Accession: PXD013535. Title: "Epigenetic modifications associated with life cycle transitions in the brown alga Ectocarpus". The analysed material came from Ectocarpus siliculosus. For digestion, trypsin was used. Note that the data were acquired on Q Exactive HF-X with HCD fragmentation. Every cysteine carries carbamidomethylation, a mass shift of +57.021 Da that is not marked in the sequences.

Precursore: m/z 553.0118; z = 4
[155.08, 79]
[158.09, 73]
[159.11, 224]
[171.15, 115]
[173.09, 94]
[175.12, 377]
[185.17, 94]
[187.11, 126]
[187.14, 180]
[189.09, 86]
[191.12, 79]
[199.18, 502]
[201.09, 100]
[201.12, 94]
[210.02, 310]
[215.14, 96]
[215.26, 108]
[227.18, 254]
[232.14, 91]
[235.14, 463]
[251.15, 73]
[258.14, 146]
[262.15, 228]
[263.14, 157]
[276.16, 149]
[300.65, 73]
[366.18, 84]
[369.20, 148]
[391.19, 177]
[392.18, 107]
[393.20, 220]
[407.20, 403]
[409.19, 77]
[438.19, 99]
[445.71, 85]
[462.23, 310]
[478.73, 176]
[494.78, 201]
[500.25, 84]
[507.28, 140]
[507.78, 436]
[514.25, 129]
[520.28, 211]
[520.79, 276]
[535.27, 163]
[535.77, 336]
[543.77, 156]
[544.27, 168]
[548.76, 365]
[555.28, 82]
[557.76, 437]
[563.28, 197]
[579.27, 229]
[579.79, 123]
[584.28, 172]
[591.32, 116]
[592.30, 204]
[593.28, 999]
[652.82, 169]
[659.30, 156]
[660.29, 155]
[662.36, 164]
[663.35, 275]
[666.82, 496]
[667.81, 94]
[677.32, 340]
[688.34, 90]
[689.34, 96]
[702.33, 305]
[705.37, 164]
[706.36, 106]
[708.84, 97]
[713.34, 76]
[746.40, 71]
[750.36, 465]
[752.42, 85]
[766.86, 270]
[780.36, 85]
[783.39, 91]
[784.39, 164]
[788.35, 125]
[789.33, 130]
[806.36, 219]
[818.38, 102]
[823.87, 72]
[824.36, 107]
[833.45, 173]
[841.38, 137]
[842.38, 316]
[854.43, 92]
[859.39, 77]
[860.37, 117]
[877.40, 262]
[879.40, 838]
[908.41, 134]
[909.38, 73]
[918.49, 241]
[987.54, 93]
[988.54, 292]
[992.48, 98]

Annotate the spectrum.
158.09 is y1-NH3 | 175.12 is y1 | 262.15 is y2 | 391.19 is y3 | 393.20 is b6++ | 462.23 is y4 | 478.73 is b8++ | 514.25 is b9++ | 548.76 is parent-NH3++++ | 557.76 is b10++ | 563.28 is y5 | 584.28 is b11-H2O++ | 593.28 is b11++ | 659.30 is y6-H2O | 660.29 is y6-NH3 | 666.82 is b12++ | 677.32 is y6 | 702.33 is b13++ | 766.86 is b14++ | 788.35 is y7-H2O | 789.33 is y7-NH3 | 806.36 is y7 | 823.87 is b15++ | 859.39 is y8-H2O | 860.37 is y8-NH3 | 877.40 is y8

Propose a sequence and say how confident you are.
RRLDEDGNASAFAENTAESR [very strong]

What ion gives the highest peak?
You are looking at b11++ at m/z 593.28, which corresponds to the first 11 residues (RRLDEDGNASA), charge 2+.

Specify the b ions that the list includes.
b6, b8, b9, b10, b11, b12, b13, b14 and b15.